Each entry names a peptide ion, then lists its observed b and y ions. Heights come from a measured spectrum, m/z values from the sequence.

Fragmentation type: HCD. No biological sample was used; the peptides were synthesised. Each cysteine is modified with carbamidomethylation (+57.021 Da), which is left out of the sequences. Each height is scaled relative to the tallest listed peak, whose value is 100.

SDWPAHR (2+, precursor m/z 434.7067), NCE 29
m/z:175.119 | height:27 | ion:y1
m/z:203.066 | height:15 | ion:b2
m/z:240.638 | height:5 | ion:y4++
m/z:333.677 | height:6 | ion:y5++
m/z:383.215 | height:9 | ion:y3
m/z:480.268 | height:100 | ion:y4
m/z:666.347 | height:13 | ion:y5

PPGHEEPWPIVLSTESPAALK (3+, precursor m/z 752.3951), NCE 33
m/z:147.113 | height:12 | ion:y1
m/z:260.197 | height:7 | ion:y2
m/z:331.234 | height:3 | ion:y3
m/z:372.669 | height:9 | ion:b7++
m/z:389.193 | height:2 | ion:b4
m/z:465.709 | height:21 | ion:b8++
m/z:499.324 | height:25 | ion:y5
m/z:514.235 | height:100 | ion:b9++
m/z:518.236 | height:2 | ion:b5
m/z:570.777 | height:25 | ion:b10++
m/z:586.356 | height:17 | ion:y6
m/z:620.311 | height:8 | ion:b11++
m/z:647.278 | height:19 | ion:b6
m/z:715.398 | height:15 | ion:y7
m/z:720.370 | height:5 | ion:b13++
m/z:744.331 | height:7 | ion:b7
m/z:816.446 | height:20 | ion:y8
m/z:903.478 | height:47 | ion:y9
m/z:930.410 | height:66 | ion:b8
m/z:1016.562 | height:28 | ion:y10
m/z:1115.631 | height:16 | ion:y11
m/z:1140.547 | height:19 | ion:b10
m/z:1228.715 | height:3 | ion:y12
m/z:1239.616 | height:12 | ion:b11

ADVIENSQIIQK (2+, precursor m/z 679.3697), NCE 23
m/z:147.113 | height:26 | ion:y1
m/z:187.071 | height:8 | ion:b2
m/z:275.171 | height:32 | ion:y2
m/z:286.140 | height:85 | ion:b3
m/z:388.255 | height:41 | ion:y3
m/z:399.224 | height:42 | ion:b4
m/z:501.340 | height:13 | ion:y4
m/z:528.266 | height:25 | ion:b5
m/z:536.803 | height:24 | ion:y9++
m/z:586.338 | height:25 | ion:y10++
m/z:642.309 | height:10 | ion:b6
m/z:716.430 | height:22 | ion:y6
m/z:729.341 | height:5 | ion:b7
m/z:830.473 | height:63 | ion:y7
m/z:857.400 | height:12 | ion:b8
m/z:959.516 | height:100 | ion:y8
m/z:970.484 | height:19 | ion:b9
m/z:1072.600 | height:37 | ion:y9
m/z:1083.568 | height:13 | ion:b10
m/z:1211.627 | height:6 | ion:b11

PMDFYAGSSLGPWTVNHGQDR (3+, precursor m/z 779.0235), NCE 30
m/z:175.119 | height:30 | ion:y1
m/z:229.101 | height:23 | ion:b2
m/z:344.127 | height:100 | ion:b3
m/z:363.668 | height:7 | ion:y6++
m/z:413.202 | height:4 | ion:y7++
m/z:418.204 | height:4 | ion:y3
m/z:463.726 | height:8 | ion:y8++
m/z:475.226 | height:32 | ion:y4
m/z:491.196 | height:30 | ion:b4
m/z:556.765 | height:5 | ion:y9++
m/z:605.292 | height:36 | ion:y10++
m/z:612.285 | height:28 | ion:y5
m/z:633.802 | height:60 | ion:y11++
m/z:654.259 | height:13 | ion:b5
m/z:690.344 | height:21 | ion:y12++
m/z:725.296 | height:5 | ion:b6
m/z:726.328 | height:51 | ion:y6
m/z:733.860 | height:13 | ion:y13++
m/z:777.376 | height:16 | ion:y14++
m/z:805.887 | height:44 | ion:y15++
m/z:825.396 | height:31 | ion:y7
m/z:841.406 | height:60 | ion:y16++
m/z:922.937 | height:40 | ion:y17++
m/z:926.444 | height:36 | ion:y8
m/z:996.472 | height:19 | ion:y18++
m/z:1053.985 | height:43 | ion:y19++
m/z:1119.505 | height:16 | ion:y20++
m/z:1209.576 | height:33 | ion:y10
m/z:1266.597 | height:43 | ion:y11

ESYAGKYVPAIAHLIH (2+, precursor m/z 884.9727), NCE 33
m/z:156.077 | height:90 | ion:y1
m/z:217.082 | height:14 | ion:b2
m/z:269.161 | height:51 | ion:y2
m/z:380.145 | height:29 | ion:b3
m/z:382.245 | height:20 | ion:y3
m/z:436.261 | height:3 | ion:y8++
m/z:451.182 | height:14 | ion:b4
m/z:508.204 | height:6 | ion:b5
m/z:519.304 | height:37 | ion:y4
m/z:533.764 | height:5 | ion:b10++
m/z:590.341 | height:23 | ion:y5
m/z:625.824 | height:4 | ion:b12++
m/z:636.299 | height:11 | ion:b6
m/z:659.885 | height:2 | ion:y12++
m/z:694.354 | height:65 | ion:b13++
m/z:695.404 | height:2 | ion:y13++
m/z:703.425 | height:9 | ion:y6
m/z:750.896 | height:23 | ion:b14++
m/z:774.462 | height:5 | ion:y7
m/z:799.362 | height:35 | ion:b7
m/z:807.438 | height:10 | ion:b15++
m/z:820.451 | height:3 | ion:y15++
m/z:871.515 | height:100 | ion:y8
m/z:898.430 | height:36 | ion:b8
m/z:970.583 | height:21 | ion:y9
m/z:1066.520 | height:8 | ion:b10
m/z:1133.647 | height:29 | ion:y10
m/z:1179.604 | height:7 | ion:b11
m/z:1250.642 | height:49 | ion:b12
m/z:1261.742 | height:6 | ion:y11
m/z:1318.763 | height:18 | ion:y12
m/z:1387.700 | height:6 | ion:b13
m/z:1389.800 | height:7 | ion:y13
m/z:1613.869 | height:4 | ion:b15

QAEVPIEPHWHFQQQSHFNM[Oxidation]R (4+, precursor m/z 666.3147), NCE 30
m/z:175.119 | height:4 | ion:y1
m/z:200.103 | height:13 | ion:b2
m/z:329.146 | height:14 | ion:b3
m/z:360.666 | height:3 | ion:y5++
m/z:554.585 | height:3 | ion:y12+++
m/z:583.266 | height:4 | ion:y4
m/z:600.271 | height:9 | ion:y13+++
m/z:632.622 | height:40 | ion:y14+++
m/z:648.311 | height:14 | ion:b16+++
m/z:675.636 | height:5 | ion:y15+++
m/z:713.331 | height:4 | ion:y16+++
m/z:720.325 | height:4 | ion:y5
m/z:738.333 | height:20 | ion:y11++
m/z:745.682 | height:100 | ion:y17+++
m/z:778.704 | height:13 | ion:y18+++
m/z:807.357 | height:11 | ion:y6
m/z:831.373 | height:21 | ion:y12++
m/z:899.903 | height:5 | ion:y13++
m/z:948.429 | height:46 | ion:y14++
m/z:971.963 | height:4 | ion:b16++
m/z:1012.950 | height:9 | ion:y15++
m/z:1063.474 | height:5 | ion:y8
m/z:1118.019 | height:14 | ion:y17++

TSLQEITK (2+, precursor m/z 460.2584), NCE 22
m/z:147.113 | height:10 | ion:y1
m/z:189.087 | height:64 | ion:b2
m/z:248.160 | height:14 | ion:y2
m/z:302.171 | height:4 | ion:b3
m/z:309.676 | height:1 | ion:y5++
m/z:361.245 | height:6 | ion:y3
m/z:366.219 | height:29 | ion:y6++
m/z:409.735 | height:12 | ion:y7++
m/z:430.230 | height:4 | ion:b4
m/z:490.287 | height:18 | ion:y4
m/z:559.272 | height:3 | ion:b5
m/z:618.346 | height:53 | ion:y5
m/z:672.356 | height:3 | ion:b6
m/z:731.430 | height:100 | ion:y6
m/z:773.404 | height:2 | ion:b7
m/z:818.462 | height:29 | ion:y7